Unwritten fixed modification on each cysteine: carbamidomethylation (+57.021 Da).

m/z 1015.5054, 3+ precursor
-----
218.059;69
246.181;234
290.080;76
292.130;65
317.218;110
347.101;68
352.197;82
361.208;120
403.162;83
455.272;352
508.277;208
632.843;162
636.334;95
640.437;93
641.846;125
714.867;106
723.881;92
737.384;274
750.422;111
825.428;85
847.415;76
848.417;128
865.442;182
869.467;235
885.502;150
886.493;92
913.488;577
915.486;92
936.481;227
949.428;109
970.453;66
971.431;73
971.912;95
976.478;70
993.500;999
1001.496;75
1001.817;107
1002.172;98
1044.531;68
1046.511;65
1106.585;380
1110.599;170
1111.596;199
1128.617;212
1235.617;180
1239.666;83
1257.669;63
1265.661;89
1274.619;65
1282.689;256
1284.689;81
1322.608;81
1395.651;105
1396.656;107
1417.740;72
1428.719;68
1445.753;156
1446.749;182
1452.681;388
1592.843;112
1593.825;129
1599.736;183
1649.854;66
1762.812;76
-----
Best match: ALNRPPTYPTK[Carbamyl]YFGCELGAQTQFDVK 0.99
Modifications: carbamylation on K11; Formula: C137H206N36O41S; Monoisotopic mass: 3043.4862 Da; Precursor mass error: +2.7 ppm; Explained intensity: 71%; Bonds covered: 18 of 25; From protein: Eukaryotic translation initiation factor 5 (EIF5, P55010); Organism: Homo sapiens
Annotation:
-----
218.059;69 (int(GC))
246.181;234 (y2)
290.080;76 (int(CE))
292.130;65 (?)
317.218;110 (?)
347.101;68 (int(GCE))
352.197;82 (?)
361.208;120 (y3)
403.162;83 (int(CEL))
455.272;352 (b4)
508.277;208 (y4)
632.843;162 (b11-H2O^2)
636.334;95 (y5)
640.437;93 (?)
641.846;125 (b11^2)
714.867;106 (b12-NH3^2)
723.881;92 (?)
737.384;274 (y6)
750.422;111 (b7)
825.428;85 (b14^2)
847.415;76 (?)
848.417;128 (y7-NH3)
865.442;182 (y7)
869.467;235 (?)
885.502;150 (?)
886.493;92 (?)
913.488;577 (b8)
915.486;92 (?)
936.481;227 (y8)
949.428;109 (?)
970.453;66 (?)
971.431;73 (?)
971.912;95 (?)
976.478;70 (y9-NH3)
993.500;999 (y9)
1001.496;75 (?)
1001.817;107 (?)
1002.172;98 (?)
1044.531;68 (?)
1046.511;65 (b18-NH3^2)
1106.585;380 (y10)
1110.599;170 (?)
1111.596;199 (b10)
1128.617;212 (?)
1235.617;180 (y11)
1239.666;83 (?)
1257.669;63 (?)
1265.661;89 (b11-NH3)
1274.619;65 (?)
1282.689;256 (b11)
1284.689;81 (?)
1322.608;81 (?)
1395.651;105 (y12)
1396.656;107 (y12 iso1)
1417.740;72 (?)
1428.719;68 (b12-NH3)
1445.753;156 (b12)
1446.749;182 (b12 iso1)
1452.681;388 (y13)
1592.843;112 (?)
1593.825;129 (?)
1599.736;183 (y14)
1649.854;66 (b14)
1762.812;76 (y15)
-----

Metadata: Organism of origin: Homo sapiens. Protease: trypsin. Fragment ions were generated by HCD.